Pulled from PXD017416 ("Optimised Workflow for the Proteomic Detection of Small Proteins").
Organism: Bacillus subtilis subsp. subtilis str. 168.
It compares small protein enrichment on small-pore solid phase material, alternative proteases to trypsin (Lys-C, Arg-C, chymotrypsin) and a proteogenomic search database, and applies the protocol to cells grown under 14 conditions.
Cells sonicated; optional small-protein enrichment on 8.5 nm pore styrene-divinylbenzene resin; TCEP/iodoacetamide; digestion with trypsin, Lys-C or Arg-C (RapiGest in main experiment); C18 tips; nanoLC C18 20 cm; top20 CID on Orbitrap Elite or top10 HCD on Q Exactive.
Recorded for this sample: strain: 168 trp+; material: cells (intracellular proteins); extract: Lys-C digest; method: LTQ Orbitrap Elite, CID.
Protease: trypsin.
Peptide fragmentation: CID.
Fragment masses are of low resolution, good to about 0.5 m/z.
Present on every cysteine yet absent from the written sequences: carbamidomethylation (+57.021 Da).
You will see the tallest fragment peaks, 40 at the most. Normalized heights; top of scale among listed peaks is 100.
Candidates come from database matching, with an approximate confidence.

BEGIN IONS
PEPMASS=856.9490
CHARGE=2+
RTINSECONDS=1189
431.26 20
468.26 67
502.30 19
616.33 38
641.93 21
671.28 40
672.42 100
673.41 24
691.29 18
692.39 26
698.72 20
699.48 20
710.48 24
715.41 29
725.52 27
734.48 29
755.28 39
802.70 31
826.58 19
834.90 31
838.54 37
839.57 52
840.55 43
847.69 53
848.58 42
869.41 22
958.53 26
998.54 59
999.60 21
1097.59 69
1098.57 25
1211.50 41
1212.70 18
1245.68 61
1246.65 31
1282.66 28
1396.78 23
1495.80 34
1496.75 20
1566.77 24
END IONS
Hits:
#1 PRVDSTVNEVNAGGVAK, probability 99%
Modified residues: none | Formula: C71H121N23O26 | Mass error: -1.1 ppm | Order not fixed by the main ion series: P1-D4, S5-V7
Annotated peaks: 431.26 y(5), 502.30 y(6), 616.33 y(7), 715.41 y(8), 958.53 y(10), 1245.68 y(13), 468.26 b(4), 755.28 b(7), 869.41 b(8), 998.54 b(9), 1097.59 b(10), 1211.50 b(11), 1282.66 b(12), 641.93 b(12)++, 1396.78 b(14), 1495.80 b(15), 1566.77 b(16), 847.69 parent-H2O++, 999.60 b(9) isotope, 1098.57 b(10) isotope, 1212.70 b(11) isotope, 1246.65 y(13) isotope, 1496.75 b(15) isotope